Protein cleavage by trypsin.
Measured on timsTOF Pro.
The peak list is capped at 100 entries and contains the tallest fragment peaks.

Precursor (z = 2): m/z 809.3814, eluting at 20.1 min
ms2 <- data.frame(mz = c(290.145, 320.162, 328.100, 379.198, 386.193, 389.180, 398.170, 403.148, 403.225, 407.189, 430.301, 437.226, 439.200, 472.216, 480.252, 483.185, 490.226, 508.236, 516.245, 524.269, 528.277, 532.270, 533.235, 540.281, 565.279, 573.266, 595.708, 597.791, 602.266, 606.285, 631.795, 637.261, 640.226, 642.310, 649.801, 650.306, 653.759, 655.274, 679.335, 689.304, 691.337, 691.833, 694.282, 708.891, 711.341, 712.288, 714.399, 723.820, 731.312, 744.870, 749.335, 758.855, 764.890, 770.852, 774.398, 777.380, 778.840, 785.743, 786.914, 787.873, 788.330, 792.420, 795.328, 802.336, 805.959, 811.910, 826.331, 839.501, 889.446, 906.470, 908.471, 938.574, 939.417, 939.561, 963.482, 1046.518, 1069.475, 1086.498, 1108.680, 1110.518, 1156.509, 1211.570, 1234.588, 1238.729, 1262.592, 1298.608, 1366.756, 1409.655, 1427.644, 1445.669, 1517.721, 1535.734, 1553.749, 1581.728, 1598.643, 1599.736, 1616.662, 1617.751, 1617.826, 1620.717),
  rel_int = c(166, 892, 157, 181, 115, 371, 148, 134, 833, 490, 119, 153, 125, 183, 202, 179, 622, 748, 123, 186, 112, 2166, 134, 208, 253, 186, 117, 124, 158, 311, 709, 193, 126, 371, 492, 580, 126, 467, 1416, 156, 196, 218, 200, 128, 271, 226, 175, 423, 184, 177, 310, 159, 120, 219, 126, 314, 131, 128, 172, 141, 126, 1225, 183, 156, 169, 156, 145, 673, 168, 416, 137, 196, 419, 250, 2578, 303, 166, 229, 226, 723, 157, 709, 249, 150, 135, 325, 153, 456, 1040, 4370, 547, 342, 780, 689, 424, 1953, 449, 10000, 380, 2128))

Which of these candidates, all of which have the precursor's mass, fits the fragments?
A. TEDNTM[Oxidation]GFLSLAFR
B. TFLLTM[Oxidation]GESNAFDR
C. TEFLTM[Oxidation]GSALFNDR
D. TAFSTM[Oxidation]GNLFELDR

D, namely TAFSTM[Oxidation]GNLFELDR. Matched b and y ions: 1 for A, 3 for B, 2 for C and 22 for D.

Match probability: 99%
Marked peaks: {"y2": 290.145, "b3": 320.162, "a4": 379.198, "b4-H2O": 389.180, "y3": 403.225, "b4": 407.189, "internal FSTM[Oxidation]": 483.185, "b5-H2O": 490.226, "b5": 508.236, "y4": 532.270, "y10 2+": 606.285, "b6-H2O": 637.261, "y11 2+": 649.801, "y11 2+ M+1": 650.306, "b6": 655.274, "y5": 679.335, "b7-H2O": 694.282, "b7": 712.288, "y13 2+": 758.855, "y6-H2O": 774.398, "precursor-CH4SO 2+": 777.380, "y6": 792.420, "b8": 826.331, "y7-NH3": 889.446, "y7": 906.470, "b9": 939.417, "y8": 963.482, "y9-CH4SO": 1046.518, "b10-NH3": 1069.475, "b10": 1086.498, "y9": 1110.518, "y10": 1211.570, "y11": 1298.608, "y12-H2O": 1427.644, "y12": 1445.669, "precursor": 1617.751}